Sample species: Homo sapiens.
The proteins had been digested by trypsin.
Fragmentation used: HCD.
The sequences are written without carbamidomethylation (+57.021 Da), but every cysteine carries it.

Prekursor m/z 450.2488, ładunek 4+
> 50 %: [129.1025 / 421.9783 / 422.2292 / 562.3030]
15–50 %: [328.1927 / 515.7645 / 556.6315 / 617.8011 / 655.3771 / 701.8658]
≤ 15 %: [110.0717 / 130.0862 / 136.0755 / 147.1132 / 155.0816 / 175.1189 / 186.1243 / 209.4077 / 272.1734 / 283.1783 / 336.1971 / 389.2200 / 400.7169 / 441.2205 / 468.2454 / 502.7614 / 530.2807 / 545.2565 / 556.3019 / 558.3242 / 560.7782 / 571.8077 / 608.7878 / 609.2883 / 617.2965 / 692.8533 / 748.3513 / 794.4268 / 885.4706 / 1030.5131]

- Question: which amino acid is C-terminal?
  The residue is lysine (K).

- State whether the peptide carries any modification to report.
  No, none.

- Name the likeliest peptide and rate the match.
  IPGKPYKETEPPKGEK
Probability: 99%
Other possibilities: none found

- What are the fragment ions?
  - y1, 147.1132
- y5, 558.3242
- y6, 655.3771
- y6++, 328.1927
- y8, 885.4706
- y10++, 571.8077
- y12++, 701.8658
- y12+++, 468.2454
- y14++, 794.4268
- y15+++, 562.3030
- y15++++, 421.9783
- y1-H2O, 129.1025
- y1-NH3, 130.0862
- internal-PG, 155.0816
- internal-GK, 186.1243
- internal-PGK, 283.1783
- internal-KPY, 389.2200
- internal-PYKETE, 748.3513
- Y immonium, 136.0755
- y15++++ iso1, 422.2292